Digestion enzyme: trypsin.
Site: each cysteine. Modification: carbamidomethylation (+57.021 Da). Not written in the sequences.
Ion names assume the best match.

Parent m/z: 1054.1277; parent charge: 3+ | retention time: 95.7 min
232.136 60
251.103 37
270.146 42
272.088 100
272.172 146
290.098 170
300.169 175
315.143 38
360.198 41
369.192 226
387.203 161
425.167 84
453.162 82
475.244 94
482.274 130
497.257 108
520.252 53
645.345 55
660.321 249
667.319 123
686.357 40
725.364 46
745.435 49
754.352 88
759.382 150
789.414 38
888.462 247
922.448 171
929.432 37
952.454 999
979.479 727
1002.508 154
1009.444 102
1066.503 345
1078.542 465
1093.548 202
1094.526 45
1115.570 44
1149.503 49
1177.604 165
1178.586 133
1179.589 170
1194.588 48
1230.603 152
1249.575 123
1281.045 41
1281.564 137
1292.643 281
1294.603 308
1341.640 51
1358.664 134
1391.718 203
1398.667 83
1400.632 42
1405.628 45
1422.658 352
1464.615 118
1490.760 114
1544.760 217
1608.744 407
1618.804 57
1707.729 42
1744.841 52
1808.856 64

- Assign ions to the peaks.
  979.479 y8; 1078.542 y9; 1292.643 y11; 660.321 y5; 1391.718 y12; 922.448 y7; 290.098 b3; 1177.604 y10; 759.382 y6; 1490.760 y13; 497.257 y4; 272.088 b3-H2O; 425.167 a4; 453.162 b4; 232.136 y2; 1618.804 y14; 360.198 y3

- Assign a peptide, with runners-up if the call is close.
  * SSDYFGM(ox)EEAM(ox)FDQVVDVVGYVYHQGR, 99%

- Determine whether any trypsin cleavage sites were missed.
  None present.

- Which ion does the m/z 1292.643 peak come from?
  m/z 1292.643 corresponds to y11, i.e. the last 11 residues (DVVGYVYHQGR), charge 1+.

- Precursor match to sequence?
  By calculation the m/z is 1054.1269, which means an error of +0.7 ppm.

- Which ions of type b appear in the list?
  b3 and b4.